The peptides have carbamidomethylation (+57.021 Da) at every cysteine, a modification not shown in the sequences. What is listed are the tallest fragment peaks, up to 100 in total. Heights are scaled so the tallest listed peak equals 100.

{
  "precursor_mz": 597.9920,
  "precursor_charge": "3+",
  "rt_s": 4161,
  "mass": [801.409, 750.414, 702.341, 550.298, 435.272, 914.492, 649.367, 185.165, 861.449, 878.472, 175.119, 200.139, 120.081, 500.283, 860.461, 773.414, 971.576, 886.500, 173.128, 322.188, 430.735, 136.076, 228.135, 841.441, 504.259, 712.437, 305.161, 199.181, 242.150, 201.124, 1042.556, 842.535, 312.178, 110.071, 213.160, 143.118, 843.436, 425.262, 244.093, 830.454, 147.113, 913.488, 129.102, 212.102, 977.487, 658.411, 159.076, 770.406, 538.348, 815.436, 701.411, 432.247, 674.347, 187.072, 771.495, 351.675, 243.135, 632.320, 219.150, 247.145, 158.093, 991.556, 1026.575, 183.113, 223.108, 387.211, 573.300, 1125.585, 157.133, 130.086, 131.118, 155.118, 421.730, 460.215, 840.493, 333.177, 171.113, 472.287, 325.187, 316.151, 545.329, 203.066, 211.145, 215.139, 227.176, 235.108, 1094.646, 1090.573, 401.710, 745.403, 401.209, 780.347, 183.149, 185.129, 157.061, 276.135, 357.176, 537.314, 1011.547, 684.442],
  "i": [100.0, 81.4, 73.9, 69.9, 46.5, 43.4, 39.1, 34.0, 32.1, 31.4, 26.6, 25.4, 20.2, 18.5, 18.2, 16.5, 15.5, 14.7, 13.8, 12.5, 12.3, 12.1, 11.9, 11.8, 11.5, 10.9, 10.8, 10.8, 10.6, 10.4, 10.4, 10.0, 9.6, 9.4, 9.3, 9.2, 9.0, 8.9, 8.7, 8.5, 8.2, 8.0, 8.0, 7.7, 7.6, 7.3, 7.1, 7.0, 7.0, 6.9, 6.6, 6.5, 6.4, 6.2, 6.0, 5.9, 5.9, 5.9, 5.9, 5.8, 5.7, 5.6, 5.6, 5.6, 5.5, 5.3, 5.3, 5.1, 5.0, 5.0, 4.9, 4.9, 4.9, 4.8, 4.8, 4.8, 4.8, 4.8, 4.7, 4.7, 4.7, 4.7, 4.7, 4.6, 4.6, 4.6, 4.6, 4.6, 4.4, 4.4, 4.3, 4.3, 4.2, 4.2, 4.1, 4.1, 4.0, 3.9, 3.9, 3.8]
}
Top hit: SDTRLEVLQTVDIFR, probability 99%
Elemental formula: C78H130N22O26; Error: +0.8 ppm; Matched intensity: 63%; Bond coverage: 12 of 14; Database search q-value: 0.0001; From protein: Acetolactate synthase small subunit (ilvN, A0A857DJ95); Protein's organism: Dehalobacter restrictus; Stretches of unproven order: S1-D2, T3-R4
Peaks accounted for: 120.081 -> imm(F) | 158.093 -> y1-NH3 | 173.128 -> internal TV-CO | 175.119 -> y1 | 183.113 -> internal TV-H2O | 201.124 -> internal TV | 203.066 -> b2 | 215.139 -> internal LE-CO | 242.150 -> internal LQ | 243.135 -> internal LE | 305.161 -> y2-NH3 | 316.151 -> internal TVD | 322.188 -> y2 | 325.187 -> y5 2+ | 351.675 -> b6 2+ | 401.209 -> b7 2+ | 401.710 -> b7 2+ isotope | 430.735 -> y7-H2O 2+ | 435.272 -> y3 | 460.215 -> b4 | 500.283 -> internal TRLE | 550.298 -> y4 | 573.300 -> b5 | 649.367 -> y5 | 674.347 -> a6 | 702.341 -> b6 | 750.414 -> y6 | 773.414 -> a7 | 801.409 -> b7 | 860.461 -> y7-H2O | 861.449 -> y7-NH3 | 878.472 -> y7 | 886.500 -> a8 | 914.492 -> b8 | 991.556 -> y8 | 1042.556 -> b9 | 1125.585 -> b10-H2O
Probable second peptide in the scan: IVDDMELM(ox)EYLIHR, 3+, precursor 598.29. Ions: 213.160 -> b2 | 312.178 -> y2 | 425.262 -> y3 | 538.348 -> y4 | 701.411 -> y5 | 830.454 -> y6 | 977.487 -> y7 | 1090.573 -> y8

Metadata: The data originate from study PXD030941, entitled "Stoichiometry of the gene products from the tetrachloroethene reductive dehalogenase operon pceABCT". The sample derives from Dehalobacter restrictus. The enzyme used for digestion was trypsin. Fragmentation by HCD; spectra measured on Orbitrap Exploris 480.